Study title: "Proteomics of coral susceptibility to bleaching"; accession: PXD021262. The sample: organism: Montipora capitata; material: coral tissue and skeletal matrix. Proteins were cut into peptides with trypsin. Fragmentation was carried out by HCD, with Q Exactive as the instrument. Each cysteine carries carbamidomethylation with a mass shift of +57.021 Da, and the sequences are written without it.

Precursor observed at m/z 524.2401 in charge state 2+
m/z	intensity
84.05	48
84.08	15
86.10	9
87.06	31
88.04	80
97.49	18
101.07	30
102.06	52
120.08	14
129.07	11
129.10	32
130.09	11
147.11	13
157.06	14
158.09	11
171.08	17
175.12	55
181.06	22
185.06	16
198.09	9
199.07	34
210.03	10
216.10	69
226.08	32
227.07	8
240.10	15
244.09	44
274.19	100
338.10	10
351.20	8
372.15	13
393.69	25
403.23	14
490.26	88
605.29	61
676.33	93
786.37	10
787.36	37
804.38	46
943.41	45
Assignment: NEQADSEVR [very high]
Mods: none
Precursor error: +2.7 ppm
Explained intensity: 75%
Cleavages seen: 7 of 8
Neutral mass: 1046.466 Da
Order not shown by the fragments: N1-E2
Ions assigned: 274.19 y2, 676.33 y6, 490.26 y4, 88.04 imm D, 216.10 a2, 605.29 y5, 175.12 y1, 102.06 imm E, 84.05 imm E-H2O, 804.38 y7, 244.09 b2, 787.36 y7-NH3, 226.08 b2-H2O, 87.06 a1, 101.07 imm Q, 393.69 y7-H2O^2, 403.23 y3, 372.15 b3, 158.09 y1-NH3, 786.37 y7-H2O, 227.07 b2-NH3